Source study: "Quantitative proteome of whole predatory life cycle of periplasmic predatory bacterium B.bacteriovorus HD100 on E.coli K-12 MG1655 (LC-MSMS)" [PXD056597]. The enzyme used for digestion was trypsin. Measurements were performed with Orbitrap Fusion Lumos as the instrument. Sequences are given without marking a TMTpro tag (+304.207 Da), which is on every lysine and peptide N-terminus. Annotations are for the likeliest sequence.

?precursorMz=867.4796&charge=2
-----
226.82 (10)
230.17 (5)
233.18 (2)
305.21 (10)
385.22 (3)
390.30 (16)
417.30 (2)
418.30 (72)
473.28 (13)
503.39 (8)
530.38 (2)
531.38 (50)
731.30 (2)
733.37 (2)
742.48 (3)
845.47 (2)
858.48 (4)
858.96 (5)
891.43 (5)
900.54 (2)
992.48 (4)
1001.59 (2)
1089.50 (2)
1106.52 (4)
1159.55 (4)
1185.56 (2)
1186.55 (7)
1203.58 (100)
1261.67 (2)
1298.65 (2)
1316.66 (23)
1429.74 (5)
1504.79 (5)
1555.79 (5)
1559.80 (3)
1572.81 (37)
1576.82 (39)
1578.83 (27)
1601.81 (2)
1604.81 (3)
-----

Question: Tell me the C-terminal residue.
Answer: The residue is arginine (R).

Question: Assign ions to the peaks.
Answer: 473.28 -> y4 | 733.37 -> y6 +ME | 891.43 -> y8 +GT | 992.48 -> y9 +T | 1106.52 -> y10 +N | 1203.58 -> y11 +P | 1316.66 -> y12 +I | 418.30 -> b1 +L | 531.38 -> b2 +I | 742.48 -> b4 +PN | 900.54 -> b6 +TG | 1001.59 -> b7 +T | 1261.67 -> b9 +ME | 385.22 -> y3-NH3 | 1089.50 -> y10-NH3 | 1185.56 -> y11-H2O | 1186.55 -> y11-NH3 | 1298.65 -> y12-H2O | 390.30 -> a1 | 503.39 -> a2 | 858.48 -> precursor-H2O^2+ | 858.96 -> precursor-NH3^2+ | 305.21 -> whole tag

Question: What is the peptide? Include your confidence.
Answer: LIPNTGTMEANLR
Conf.: almost certain, 99%

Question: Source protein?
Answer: ABC transporter, substrate binding protein (appA, Q6ML31), residues 250 to 262.